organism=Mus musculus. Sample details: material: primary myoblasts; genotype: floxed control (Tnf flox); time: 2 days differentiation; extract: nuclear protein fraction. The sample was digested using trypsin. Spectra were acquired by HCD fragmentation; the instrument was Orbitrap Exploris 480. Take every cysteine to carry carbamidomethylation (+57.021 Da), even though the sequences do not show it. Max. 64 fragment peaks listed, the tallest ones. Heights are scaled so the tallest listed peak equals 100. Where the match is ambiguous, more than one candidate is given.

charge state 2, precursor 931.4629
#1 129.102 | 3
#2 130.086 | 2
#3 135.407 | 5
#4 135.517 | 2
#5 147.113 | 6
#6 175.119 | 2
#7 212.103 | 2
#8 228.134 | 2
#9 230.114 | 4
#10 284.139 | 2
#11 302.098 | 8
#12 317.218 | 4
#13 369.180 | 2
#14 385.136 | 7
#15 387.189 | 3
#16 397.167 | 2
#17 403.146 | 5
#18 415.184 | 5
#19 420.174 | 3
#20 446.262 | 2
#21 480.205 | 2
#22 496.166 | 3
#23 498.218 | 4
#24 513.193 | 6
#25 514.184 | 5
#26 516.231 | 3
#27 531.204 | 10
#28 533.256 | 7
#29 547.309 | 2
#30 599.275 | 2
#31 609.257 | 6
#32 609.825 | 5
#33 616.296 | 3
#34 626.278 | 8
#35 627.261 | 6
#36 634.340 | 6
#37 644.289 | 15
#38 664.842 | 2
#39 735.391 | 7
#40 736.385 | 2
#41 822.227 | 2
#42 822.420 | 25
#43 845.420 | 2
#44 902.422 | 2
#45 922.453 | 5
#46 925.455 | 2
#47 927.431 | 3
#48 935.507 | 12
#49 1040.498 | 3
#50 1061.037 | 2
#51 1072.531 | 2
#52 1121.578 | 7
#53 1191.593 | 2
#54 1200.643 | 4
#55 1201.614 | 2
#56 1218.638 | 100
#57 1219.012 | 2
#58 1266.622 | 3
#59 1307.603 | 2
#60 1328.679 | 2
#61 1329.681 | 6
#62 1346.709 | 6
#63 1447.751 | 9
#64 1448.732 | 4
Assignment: IN(+0.98)GETQPWLSTSTEGLK
Probability: 80%
Close rivals: other (20%)
Peaks accounted for: y11 = 1218.638 | y8 = 822.420 | b6 = 644.289 | y9 = 935.507 | y13 = 1447.751 | int(N(+0.98)GE) = 302.098 | b6-H2O = 626.278 | y10 = 1121.578 | y7 = 735.391 | y12-NH3 = 1329.681 | y6 = 634.340 | b6-NH3 = 627.261 | y12 = 1346.709 | y1 = 147.113 | b4 = 415.184 | int(N(+0.98)GET) = 403.146 | p-H2O++ = 922.453 | y11++ = 609.825 | b5-H2O = 498.218 | y11-H2O = 1200.643 | y3 = 317.218 | int(TQ) = 230.114 | y1-H2O = 129.102 | b9 = 1040.498 | a4 = 387.189 | b8 = 927.431 | a6 = 616.296 | b5 = 516.231 | y11-NH3 = 1201.614 | y12-H2O = 1328.679 | b4-H2O = 397.167 | y12-H2O++ = 664.842 | y1-NH3 = 130.086 | int(PW) = 284.139 | y5 = 547.309 | y4 = 446.262 | int(TQ-H2O) = 212.103